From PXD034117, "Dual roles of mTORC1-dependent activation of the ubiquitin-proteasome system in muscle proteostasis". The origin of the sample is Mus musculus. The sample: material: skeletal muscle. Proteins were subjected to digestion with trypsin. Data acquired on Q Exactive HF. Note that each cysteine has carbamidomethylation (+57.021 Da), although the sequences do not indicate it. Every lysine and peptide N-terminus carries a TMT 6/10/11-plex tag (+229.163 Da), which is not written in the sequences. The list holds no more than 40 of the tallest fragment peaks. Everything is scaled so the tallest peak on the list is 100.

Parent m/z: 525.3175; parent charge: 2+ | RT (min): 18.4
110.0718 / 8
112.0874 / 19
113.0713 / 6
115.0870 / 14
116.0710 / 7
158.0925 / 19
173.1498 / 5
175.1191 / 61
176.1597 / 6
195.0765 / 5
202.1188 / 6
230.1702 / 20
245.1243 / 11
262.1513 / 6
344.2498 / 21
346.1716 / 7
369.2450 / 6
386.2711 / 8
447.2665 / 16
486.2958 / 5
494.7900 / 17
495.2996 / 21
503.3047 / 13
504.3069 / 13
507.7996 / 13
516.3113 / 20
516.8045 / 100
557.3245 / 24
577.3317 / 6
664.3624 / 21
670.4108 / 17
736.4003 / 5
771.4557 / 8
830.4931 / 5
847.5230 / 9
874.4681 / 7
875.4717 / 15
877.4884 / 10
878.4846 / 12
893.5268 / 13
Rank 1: RSTITSR - fairly confident
Formula: C40[13C]4H81N14[15N]O14 | Calculated monoisotopic mass: 1048.6192 Da | Mass error: +1.2 ppm | Residues whose order the peaks leave open: T3-T5
Ions assigned: 112.0874 imm. R-NH3, 158.0925 y1-NH3, 175.1191 y1, 230.1702 tag ion, 245.1243 y2-NH3, 262.1513 y2, 346.1716 y3-NH3, 386.2711 b1, 516.3113 prec-H2O++, 516.8045 prec-NH3++, 557.3245 b3-NH3, 577.3317 y5, 664.3624 y6, 670.4108 b4-NH3, 771.4557 b5-NH3